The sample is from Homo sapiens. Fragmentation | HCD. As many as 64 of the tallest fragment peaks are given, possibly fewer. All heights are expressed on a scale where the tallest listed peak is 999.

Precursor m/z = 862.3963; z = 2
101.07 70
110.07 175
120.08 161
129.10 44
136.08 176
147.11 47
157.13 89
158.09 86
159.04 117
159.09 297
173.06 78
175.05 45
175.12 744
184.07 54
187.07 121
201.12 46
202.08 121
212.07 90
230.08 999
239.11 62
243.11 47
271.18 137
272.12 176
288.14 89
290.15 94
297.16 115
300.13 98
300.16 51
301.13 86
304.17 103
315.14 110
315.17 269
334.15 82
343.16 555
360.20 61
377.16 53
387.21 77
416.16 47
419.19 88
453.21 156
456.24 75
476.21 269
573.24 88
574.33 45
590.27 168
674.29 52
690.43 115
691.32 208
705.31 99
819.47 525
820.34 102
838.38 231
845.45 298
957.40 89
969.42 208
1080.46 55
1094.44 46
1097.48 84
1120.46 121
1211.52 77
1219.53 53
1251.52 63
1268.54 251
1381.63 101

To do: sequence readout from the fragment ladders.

In neutral form, the 2+ precursor at m/z 862.3963 has a mass of 1722.778 Da.

In the y series, reading runs from the C-terminus and begins at water plus a proton (19.018):
y1 175.12: +156.10 = R
y2 290.15: +115.03 = D
y3 453.21: +163.06 = Y
y4 590.27: +137.06 = H
y5 691.32: +101.05 = T
y6 838.38: +147.06 = F
y7 969.42: +131.04 = M
y8 1097.48: +128.06 = Q
y9 1211.52: +114.04 = N
y10 1268.54: +57.02 = G
y11 1381.63: +113.09 = L/I
The gap from the last y ion to the whole peptide (MH+) is 342.16, which corresponds to a gap, not read here

Start at 1.007 (a proton) and follow the b series from the N-terminus:
b1 159.04: +158.03 = D with the terminal +43.01
b2 230.08: +71.04 = A
b3 343.16: +113.08 = L/I
b4 456.24: +113.08 = L/I

The match is [Carbamyl]-DAILGNQMFTHYDR (calculated mass 1722.778 Da). These steps cannot tell L from I.

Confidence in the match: almost certain
Fragment ions:
mz,ion
230.08,b2
175.12,y1
343.16,b3
315.17,a3
476.21,y7-H2O 2+
1268.54,y10
838.38,y6
969.42,y7
691.32,y5
136.08,immonium Y
110.07,immonium H
590.27,y4
120.08,immonium F
453.21,y3
202.08,a2
159.04,b1
1381.63,y11
300.13,GNQ internal
290.15,y2
212.07,b2-H2O
573.24,y4-NH3
158.09,y1-NH3
301.13,HY internal
1097.48,y8
1211.52,y9
456.24,b4
101.07,immonium Q
1251.52,y10-NH3
239.11,TH internal
1080.46,y8-NH3
674.29,y5-NH3
416.16,HYD internal
243.11,NQ internal